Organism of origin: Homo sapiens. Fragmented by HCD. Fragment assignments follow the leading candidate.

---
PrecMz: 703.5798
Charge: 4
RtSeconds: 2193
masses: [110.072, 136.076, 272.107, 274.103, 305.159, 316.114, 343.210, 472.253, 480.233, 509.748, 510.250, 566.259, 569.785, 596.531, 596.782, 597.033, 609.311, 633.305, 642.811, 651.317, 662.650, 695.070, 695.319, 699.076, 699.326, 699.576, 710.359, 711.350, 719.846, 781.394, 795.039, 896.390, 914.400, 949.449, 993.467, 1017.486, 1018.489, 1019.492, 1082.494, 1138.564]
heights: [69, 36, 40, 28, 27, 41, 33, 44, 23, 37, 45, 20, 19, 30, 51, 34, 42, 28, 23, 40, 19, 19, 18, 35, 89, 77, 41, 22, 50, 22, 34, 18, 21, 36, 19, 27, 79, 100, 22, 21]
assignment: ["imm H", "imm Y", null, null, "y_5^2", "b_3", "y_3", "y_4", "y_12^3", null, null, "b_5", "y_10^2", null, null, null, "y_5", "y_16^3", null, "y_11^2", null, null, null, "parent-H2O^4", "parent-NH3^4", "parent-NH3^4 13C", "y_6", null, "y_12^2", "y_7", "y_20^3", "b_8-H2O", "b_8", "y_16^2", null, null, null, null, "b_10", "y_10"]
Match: Q(deam)DAIHNFSPAYQHYTQQATHEAPR, 90%; else QDAIHN(deam)FSPAYQHYTQQATHEAPR, 10%
Error: +3.7 ppm
Matched intensity: 60%
Bond coverage: 13 of 23
From protein: Transmembrane protein 184A (TMEM184A, Q6ZMB5)
Location: 361-384
Organism: Homo sapiens
Observed mass: 2810.290 Da
Stretches of unproven order: Q1-A3, N6-S8, P9-A10, Y11-Q12, T15-Q17, A22-R24